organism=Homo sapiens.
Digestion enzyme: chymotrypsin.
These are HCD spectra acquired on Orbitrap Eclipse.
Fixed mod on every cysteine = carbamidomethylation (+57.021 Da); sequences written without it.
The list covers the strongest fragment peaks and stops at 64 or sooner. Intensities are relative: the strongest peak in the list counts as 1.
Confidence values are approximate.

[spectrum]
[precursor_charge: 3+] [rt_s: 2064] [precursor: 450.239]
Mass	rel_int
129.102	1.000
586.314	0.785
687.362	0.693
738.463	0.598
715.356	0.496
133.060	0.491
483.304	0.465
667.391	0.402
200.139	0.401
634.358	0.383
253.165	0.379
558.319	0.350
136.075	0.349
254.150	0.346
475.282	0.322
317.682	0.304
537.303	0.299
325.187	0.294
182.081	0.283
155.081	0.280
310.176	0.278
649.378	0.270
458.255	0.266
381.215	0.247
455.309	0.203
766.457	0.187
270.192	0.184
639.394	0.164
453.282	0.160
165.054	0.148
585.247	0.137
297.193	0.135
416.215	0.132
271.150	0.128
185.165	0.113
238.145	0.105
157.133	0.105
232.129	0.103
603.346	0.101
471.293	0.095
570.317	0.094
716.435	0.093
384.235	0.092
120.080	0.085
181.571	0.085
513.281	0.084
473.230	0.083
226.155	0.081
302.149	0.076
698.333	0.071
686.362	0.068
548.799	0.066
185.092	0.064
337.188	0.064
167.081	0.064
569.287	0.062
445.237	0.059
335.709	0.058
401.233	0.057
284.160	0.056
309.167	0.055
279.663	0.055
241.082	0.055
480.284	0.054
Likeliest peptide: IRMGQEPGVAKY 0.99
Formula: C59H97N17O17S | Monoisotopic mass: 1347.6969 Da | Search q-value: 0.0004 | Source protein: Claudin-11 (CLDN11, O75508) | Location: 106-117 | Organism: Homo sapiens | Observed mass: 1347.695 Da | Termini: one end was not made by the enzyme | Order not shown by the fragments: I1-R2
Fragment matches: 136.075: immonium Y; 182.081: y1+; 232.129: y4-NH3++; 253.165: b2-NH3+; 254.150: int. PGV; 270.192: b2+; 309.167: y6-NH3++; 310.176: y2+; 317.682: y6++; 325.187: int. PGVA; 381.215: y3+; 401.233: b3+; 453.282: int. PGVAK; 458.255: b4+; 473.230: int. RMGQ; 480.284: y4+; 537.303: y5+; 558.319: a5+; 569.287: b5-NH3+; 586.314: b5+; 634.358: y6+; 687.362: a6+; 698.333: b6-NH3+; 715.356: b6+